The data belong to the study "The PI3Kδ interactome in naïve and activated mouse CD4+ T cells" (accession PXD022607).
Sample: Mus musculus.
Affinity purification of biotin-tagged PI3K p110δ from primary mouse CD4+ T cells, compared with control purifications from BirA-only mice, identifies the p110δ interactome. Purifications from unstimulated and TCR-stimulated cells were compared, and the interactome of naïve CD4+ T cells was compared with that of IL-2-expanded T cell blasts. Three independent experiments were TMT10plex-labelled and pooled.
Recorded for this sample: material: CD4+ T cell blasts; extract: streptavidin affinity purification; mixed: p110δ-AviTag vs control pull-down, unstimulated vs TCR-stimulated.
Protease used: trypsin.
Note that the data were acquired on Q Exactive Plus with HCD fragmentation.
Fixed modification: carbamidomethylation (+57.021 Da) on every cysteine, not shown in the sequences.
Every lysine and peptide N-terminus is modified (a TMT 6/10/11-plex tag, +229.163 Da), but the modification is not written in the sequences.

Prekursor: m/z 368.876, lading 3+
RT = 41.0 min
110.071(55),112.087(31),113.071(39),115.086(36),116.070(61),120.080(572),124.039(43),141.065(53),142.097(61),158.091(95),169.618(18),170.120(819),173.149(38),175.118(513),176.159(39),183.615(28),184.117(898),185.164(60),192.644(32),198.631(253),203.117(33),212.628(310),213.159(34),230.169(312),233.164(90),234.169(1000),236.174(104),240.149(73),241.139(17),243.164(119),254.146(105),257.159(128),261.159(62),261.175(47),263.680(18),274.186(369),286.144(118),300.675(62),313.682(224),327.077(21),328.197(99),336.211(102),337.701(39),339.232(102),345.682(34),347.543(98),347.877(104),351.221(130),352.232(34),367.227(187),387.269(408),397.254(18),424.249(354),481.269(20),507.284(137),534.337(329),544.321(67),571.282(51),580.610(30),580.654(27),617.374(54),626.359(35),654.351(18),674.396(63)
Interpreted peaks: 110.07 imm H, 112.09 imm R-NH3, 120.08 imm F, 158.09 y1-NH3, 175.12 y1, 184.12 b1++, 185.16 int. LV-CO, 212.63 b2++, 213.16 int. LV, 230.17 tag ion, 233.16 int. FL-CO, 257.16 y2-NH3, 261.16 int. FL, 274.19 y2, 286.14 b3++, 339.23 a1, 347.54 precursor-CH4SO+++, 347.88 precursor-CH4SO+++ isotope, 367.23 b1, 387.27 y3, 424.25 b2, 507.28 b3-CH4SO, 534.34 y4, 571.28 b3, 617.37 y5-CH4SO, 654.35 b4-CH4SO, 674.40 y6-CH4SO
First choice: HGM[+15.9949]FLVR
Estimated probability: 0.99
Modifications: oxidation on M3
Elemental formula: C47[13C]4H82N13[15N]O11S
Theoretical neutral mass: 1103.6113 Da
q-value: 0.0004
Protein: Crk-like protein (Crkl, P47941)
Taxon: Mus musculus
Precursor neutral mass: 1103.606 Da